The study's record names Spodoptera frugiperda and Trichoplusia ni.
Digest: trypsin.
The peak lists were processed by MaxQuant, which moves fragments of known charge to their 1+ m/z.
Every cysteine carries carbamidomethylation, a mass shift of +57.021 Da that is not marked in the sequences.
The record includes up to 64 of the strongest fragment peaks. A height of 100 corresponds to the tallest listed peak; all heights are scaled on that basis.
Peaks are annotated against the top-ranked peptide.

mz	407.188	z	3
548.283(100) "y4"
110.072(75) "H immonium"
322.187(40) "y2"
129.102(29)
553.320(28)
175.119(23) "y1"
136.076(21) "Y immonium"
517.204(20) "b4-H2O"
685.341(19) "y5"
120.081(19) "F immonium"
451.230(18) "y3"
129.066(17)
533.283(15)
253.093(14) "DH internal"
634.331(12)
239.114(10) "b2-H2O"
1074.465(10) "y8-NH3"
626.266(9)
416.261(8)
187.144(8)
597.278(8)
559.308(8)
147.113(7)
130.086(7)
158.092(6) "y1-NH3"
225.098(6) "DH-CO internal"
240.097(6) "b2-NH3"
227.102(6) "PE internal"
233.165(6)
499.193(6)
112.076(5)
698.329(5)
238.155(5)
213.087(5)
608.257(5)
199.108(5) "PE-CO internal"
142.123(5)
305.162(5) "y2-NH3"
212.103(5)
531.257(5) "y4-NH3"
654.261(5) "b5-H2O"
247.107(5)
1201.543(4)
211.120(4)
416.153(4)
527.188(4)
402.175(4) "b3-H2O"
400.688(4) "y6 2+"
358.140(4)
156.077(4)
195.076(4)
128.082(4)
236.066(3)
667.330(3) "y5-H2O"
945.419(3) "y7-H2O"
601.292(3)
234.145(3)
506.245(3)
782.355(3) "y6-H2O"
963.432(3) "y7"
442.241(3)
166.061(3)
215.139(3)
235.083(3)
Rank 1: QQYDHPEFR
ID confidence: 99%
Other candidates: none
Formula: C54H74N16O17; Calculated mass: 1218.5418 Da; Bonds covered: 7 of 8; Residues the ladder does not order: none